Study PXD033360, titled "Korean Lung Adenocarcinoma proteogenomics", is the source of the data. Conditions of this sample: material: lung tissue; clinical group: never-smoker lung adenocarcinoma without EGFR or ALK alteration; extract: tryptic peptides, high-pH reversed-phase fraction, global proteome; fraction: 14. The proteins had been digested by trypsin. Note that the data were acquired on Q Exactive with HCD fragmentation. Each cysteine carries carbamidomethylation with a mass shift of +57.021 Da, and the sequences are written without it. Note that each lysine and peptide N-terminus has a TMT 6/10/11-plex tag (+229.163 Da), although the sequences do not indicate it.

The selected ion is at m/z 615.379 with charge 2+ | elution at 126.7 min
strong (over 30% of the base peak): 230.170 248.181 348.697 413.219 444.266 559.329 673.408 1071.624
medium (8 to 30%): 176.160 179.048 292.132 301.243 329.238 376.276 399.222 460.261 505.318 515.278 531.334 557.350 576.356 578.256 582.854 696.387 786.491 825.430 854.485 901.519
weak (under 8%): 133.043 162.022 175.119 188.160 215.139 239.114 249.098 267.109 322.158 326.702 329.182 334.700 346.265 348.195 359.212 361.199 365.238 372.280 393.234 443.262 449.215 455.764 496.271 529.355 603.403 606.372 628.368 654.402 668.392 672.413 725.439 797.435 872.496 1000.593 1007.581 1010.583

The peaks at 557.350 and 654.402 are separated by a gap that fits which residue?
With a residue mass of 97.053, proline (P) matches the gap of 97.052.

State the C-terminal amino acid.
It is lysine (K).

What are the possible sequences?
VDLPAEK - very high, 99%

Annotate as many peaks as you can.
{"tag ion": 230.170, "a1": 301.243, "b1": 329.238, "y1": 376.276, "b2": 444.266, "y2": 505.318, "a3": 529.355, "b3": 557.350, "y3-NH3": 559.329, "y3": 576.356, "precursor-H2O^2": 606.372, "b4": 654.402, "y4": 673.408, "b5": 725.439, "y5": 786.491, "b6": 854.485, "y6": 901.519}

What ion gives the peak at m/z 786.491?
mz=786.491; ion=y5; description=the last 5 residues (LPAEK), charge 1+

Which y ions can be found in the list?
y1, y2, y3, y4, y5 and y6.

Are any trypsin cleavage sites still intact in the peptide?
Count: 0.